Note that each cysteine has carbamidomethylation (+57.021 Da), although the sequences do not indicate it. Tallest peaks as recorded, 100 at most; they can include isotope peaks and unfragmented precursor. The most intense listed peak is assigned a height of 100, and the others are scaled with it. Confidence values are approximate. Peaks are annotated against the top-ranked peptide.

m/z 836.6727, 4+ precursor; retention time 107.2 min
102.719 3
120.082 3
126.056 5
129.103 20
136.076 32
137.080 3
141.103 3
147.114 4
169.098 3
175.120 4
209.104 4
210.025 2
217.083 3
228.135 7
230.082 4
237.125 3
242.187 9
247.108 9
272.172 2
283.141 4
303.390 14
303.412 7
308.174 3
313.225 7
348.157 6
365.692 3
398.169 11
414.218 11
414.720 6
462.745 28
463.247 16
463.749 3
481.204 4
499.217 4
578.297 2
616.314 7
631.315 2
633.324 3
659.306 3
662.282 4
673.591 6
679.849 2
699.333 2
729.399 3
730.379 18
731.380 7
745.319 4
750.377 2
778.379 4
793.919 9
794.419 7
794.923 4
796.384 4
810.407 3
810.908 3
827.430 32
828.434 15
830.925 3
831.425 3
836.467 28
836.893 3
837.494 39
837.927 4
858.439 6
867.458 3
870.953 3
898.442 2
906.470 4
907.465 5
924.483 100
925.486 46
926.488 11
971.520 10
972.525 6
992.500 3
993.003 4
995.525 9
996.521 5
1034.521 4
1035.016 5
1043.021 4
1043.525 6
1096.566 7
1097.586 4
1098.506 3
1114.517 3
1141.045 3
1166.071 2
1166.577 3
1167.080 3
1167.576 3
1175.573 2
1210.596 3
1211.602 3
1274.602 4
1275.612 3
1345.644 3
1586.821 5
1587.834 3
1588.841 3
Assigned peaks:
| m/z | ion |
|---|---|
| 120.082 | imm. F |
| 129.103 | y1-18 |
| 136.076 | imm. Y |
| 137.080 | imm. Y iso1 |
| 141.103 | internal AP-28 |
| 147.114 | y1 |
| 169.098 | internal AP |
| 217.083 | internal DT |
| 242.187 | b2 |
| 283.141 | internal PGQ |
| 313.225 | b3 |
| 365.692 | y7^2+ |
| 398.169 | internal DPGQ |
| 414.218 | y8^2+ |
| 414.720 | y8^2+ iso1 |
| 462.745 | y9^2+ |
| 463.247 | y9^2+ iso1 |
| 463.749 | y9^2+ iso2 |
| 499.217 | internal PGQDT |
| 616.314 | internal PAKGFD |
| 633.324 | y6 |
| 659.306 | internal PFGDEL |
| 662.282 | internal PGQDTY |
| 729.399 | b7 |
| 730.379 | y7 |
| 731.380 | y7 iso1 |
| 793.919 | b15^2+ |
| 794.419 | b15^2+ iso1 |
| 794.923 | b15^2+ iso2 |
| 810.407 | y8-17 |
| 827.430 | y8 |
| 828.434 | y8 iso1 |
| 858.439 | b8 |
| 870.953 | b17^2+ |
| 906.470 | y9-18 |
| 907.465 | y9-17 |
| 924.483 | y9 |
| 925.486 | y9 iso1 |
| 926.488 | y9 iso2 |
| 971.520 | b9 |
| 972.525 | b9 iso1 |
| 992.500 | b19^2+ |
| 993.003 | b19^2+ iso1 |
| 995.525 | y10 |
| 996.521 | y10 iso1 |
| 1043.021 | b20^2+ |
| 1043.525 | b20^2+ iso1 |
| 1096.566 | y11 |
| 1166.071 | b22-18^2+ |
| 1166.577 | b22-18^2+ iso1 |
| 1167.080 | b22-18^2+ iso2 |
| 1167.576 | b22-18^2+ iso3 |
| 1210.596 | b23^2+ |
| 1586.821 | b15 |
| 1587.834 | b15 iso1 |
| 1588.841 | b15 iso2 |
Candidate sequences:
  LKAPFGDELPAKGFDPGQDTYTAPPPSGENVK	very strong, 99%
Matched intensity: 70% | Cleavages seen: 16 of 31 | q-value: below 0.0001 | Protein match: Aconitate hydratase, mitochondrial (mAcon1, Q9VIE8) | Organism: Drosophila melanogaster | Precursor neutral mass: 3342.662 Da | Order taken from the database: L1-K2, P4-D7, P10-D15, P16-G17, Q18-D19, S27-V31

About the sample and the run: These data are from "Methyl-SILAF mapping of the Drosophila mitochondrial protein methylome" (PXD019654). The biological material was derived from Drosophila melanogaster. Proteolysis was carried out with trypsin. Acquired with HCD fragmentation.